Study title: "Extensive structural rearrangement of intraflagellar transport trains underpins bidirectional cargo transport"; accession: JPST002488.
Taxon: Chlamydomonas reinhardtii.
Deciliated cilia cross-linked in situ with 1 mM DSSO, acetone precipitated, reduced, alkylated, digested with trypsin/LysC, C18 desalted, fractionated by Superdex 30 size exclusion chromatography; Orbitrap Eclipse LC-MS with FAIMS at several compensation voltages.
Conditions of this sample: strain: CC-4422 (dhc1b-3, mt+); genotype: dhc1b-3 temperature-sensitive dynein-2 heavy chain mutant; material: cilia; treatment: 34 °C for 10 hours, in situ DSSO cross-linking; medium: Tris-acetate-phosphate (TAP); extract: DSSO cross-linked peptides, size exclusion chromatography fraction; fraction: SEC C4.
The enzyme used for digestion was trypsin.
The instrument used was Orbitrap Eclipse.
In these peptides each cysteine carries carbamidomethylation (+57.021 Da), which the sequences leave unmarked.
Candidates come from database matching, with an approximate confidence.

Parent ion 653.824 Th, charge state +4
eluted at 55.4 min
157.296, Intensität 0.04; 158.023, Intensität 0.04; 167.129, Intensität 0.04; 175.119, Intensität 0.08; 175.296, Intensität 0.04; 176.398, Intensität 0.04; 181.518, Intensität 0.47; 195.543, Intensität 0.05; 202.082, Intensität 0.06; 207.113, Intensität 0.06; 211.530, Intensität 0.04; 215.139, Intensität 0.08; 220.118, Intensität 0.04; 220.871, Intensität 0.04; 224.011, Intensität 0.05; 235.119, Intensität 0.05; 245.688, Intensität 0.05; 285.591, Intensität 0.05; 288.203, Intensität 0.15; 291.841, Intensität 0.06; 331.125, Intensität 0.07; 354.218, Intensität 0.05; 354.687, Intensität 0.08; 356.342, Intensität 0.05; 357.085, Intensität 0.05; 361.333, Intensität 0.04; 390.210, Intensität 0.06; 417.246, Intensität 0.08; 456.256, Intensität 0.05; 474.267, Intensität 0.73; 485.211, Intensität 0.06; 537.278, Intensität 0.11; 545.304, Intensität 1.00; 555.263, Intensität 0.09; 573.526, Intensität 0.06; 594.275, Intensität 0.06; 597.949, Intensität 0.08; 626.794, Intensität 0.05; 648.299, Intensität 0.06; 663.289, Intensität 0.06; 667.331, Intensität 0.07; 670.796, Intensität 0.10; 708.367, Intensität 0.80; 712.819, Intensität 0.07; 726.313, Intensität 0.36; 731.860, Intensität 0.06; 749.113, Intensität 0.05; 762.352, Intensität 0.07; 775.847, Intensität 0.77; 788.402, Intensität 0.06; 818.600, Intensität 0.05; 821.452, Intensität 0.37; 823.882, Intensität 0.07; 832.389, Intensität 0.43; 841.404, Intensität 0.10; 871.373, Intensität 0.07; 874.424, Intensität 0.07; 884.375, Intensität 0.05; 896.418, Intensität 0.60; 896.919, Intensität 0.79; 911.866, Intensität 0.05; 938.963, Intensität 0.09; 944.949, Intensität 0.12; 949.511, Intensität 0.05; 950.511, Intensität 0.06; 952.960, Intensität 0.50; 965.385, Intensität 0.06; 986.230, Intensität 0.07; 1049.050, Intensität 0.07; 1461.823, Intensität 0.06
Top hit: SNEPKEADEHWQVLQLYAGELR [very high, 99%]
Modified residues: none | Explained intensity: 70% | Protein: Uncharacterized protein (CHLRE_17g723950v5, A0A2K3CQJ3) | Protein positions: 183-204 | Protein's organism: Chlamydomonas reinhardtii
Identified fragments:
  175.119 y1
  202.082 b2
  288.203 y2
  331.125 b3
  354.687 y6(2+)
  417.246 y3
  456.256 y4-H2O
  474.267 y4
  545.304 y5
  555.263 b14(3+)
  597.949 b15(3+)
  708.367 y6
  726.313 b12(2+)
  775.847 b13(2+)
  821.452 y7
  823.882 b14-NH3(2+)
  832.389 b14(2+)
  871.373 b8
  896.418 b15(2+)
  896.919 b15(2+) iso1
  949.511 y8
  950.511 y8 iso1
  952.960 b16(2+)